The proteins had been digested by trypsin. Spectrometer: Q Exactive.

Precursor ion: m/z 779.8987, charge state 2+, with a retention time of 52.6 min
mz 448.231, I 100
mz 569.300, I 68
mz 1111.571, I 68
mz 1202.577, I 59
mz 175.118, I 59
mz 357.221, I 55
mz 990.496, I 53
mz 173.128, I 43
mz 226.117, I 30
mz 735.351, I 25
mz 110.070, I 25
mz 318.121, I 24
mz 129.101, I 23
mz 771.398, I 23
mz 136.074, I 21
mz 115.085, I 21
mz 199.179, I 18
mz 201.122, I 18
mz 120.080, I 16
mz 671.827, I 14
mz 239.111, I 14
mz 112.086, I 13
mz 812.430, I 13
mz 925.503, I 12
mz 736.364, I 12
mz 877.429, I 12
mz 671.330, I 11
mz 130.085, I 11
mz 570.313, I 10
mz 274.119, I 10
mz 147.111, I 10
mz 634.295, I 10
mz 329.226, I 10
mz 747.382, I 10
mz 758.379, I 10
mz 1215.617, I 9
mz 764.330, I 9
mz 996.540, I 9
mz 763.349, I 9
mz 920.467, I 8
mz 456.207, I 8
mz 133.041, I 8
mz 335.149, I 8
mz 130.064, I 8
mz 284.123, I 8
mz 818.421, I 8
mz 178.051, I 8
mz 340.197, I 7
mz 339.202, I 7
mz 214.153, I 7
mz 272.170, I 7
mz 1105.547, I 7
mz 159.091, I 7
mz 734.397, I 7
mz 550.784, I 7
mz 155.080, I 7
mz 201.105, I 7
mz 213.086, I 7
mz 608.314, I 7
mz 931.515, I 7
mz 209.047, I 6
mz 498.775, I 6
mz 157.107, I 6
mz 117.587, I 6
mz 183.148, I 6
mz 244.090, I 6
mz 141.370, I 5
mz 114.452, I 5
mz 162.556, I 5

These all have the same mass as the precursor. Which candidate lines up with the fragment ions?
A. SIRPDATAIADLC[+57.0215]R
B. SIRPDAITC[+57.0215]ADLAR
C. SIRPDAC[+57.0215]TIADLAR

A = SIRPDATAIADLC[+57.0215]R. The number of matched b and y ions is 16 for A, 7 for B and 7 for C.

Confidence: 99%
Fragment matches:
imm(R-NH3)	112.086
imm(C(cam))	133.041
y1-H2O	157.107
a2	173.128
y1	175.118
b2	201.122
internal-PD	213.086
internal-LC[+57.0215]	274.119
internal-PDA	284.123
y2-NH3	318.121
a3	329.226
y2	335.149
b3-NH3	340.197
b3	357.221
y3	448.231
internal-PDATA	456.207
b10 2+	498.775
b5	569.300
y5	634.295
y12-NH3 2+	671.330
y12-NH3 2+ 13C	671.827
y6	747.382
parent-NH3 2+	771.398
b8	812.430
y7	818.421
b9	925.503
y9	990.496
b10	996.540
b11	1111.571
y11	1202.577